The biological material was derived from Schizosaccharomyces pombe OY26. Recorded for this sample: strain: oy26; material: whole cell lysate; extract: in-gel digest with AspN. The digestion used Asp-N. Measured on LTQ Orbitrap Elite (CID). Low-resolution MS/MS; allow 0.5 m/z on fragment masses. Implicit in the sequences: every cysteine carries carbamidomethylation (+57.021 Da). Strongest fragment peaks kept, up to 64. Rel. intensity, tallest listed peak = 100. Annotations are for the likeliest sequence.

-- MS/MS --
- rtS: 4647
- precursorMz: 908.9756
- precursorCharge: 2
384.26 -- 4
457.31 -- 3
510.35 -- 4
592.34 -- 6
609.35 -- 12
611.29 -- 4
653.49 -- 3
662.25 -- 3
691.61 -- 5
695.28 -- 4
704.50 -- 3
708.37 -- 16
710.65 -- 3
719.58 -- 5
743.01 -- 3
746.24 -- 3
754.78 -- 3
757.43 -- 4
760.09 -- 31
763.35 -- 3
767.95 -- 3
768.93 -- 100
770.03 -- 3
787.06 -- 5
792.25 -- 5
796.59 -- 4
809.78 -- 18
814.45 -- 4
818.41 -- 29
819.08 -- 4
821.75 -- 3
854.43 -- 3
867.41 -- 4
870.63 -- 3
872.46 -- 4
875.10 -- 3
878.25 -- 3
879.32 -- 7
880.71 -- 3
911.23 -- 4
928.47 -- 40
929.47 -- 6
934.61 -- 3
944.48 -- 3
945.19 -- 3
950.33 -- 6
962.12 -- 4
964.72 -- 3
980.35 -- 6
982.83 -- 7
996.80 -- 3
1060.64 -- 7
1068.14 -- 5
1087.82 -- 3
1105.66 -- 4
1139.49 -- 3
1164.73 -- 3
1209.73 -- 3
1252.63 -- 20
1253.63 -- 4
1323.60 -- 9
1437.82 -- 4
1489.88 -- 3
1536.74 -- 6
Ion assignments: 457.31 (b4) | 510.35 (b5-18) | 611.29 (b6-18) | 757.43 (b7) | 760.09 (b15-18^2) | 768.93 (b15^2) | 792.25 (y7) | 814.45 (b8) | 818.41 (b16^2) | 872.46 (y8-17) | 928.47 (b9) | 929.47 (b9 13C) | 1060.64 (y10) | 1139.49 (b11) | 1252.63 (b12) | 1253.63 (b12 13C) | 1323.60 (b13) | 1437.82 (b14) | 1536.74 (b15)
ID: EVVEATKGNPNIANVVY
Posterior probability: 0.99
Modifications: none | Formula: C80H129N21O27 | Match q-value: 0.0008